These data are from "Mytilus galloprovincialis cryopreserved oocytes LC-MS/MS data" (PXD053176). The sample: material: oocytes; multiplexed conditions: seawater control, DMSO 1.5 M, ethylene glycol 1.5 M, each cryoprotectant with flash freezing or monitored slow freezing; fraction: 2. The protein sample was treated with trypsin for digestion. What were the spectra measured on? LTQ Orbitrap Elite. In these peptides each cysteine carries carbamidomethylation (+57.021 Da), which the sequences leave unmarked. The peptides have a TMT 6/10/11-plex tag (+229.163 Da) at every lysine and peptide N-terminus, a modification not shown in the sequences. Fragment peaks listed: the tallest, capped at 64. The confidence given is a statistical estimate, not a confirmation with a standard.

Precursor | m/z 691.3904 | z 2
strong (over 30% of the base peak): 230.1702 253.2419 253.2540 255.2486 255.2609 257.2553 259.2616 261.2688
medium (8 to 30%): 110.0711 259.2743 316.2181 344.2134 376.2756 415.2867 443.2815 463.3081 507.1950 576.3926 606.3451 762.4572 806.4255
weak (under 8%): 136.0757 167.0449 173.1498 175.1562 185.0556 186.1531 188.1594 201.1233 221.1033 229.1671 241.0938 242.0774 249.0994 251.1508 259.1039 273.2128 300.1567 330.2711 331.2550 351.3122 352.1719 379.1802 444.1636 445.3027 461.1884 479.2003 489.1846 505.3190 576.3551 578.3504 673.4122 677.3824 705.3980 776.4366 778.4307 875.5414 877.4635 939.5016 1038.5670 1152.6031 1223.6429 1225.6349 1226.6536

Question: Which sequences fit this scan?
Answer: NVYAEAEK
Conf.: confident, 99%

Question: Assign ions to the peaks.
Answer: 376.2756 [y1 +K]; 505.3190 [y2 +E]; 576.3551 [y3 +A]; 705.3980 [y4 +E]; 776.4366 [y5 +A]; 939.5016 [y6 +Y]; 1038.5670 [y7 +V]; 344.2134 [b1 +N]; 443.2815 [b2 +V]; 606.3451 [b3 +Y]; 677.3824 [b4 +A]; 806.4255 [b5 +E]; 877.4635 [b6 +A]; 316.2181 [a1]; 415.2867 [a2]; 578.3504 [a3]; 778.4307 [a5]; 136.0757 [Imm-Y]; 230.1702 [tag ion]

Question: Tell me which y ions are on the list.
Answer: y1, y2, y3, y4, y5, y6 and y7.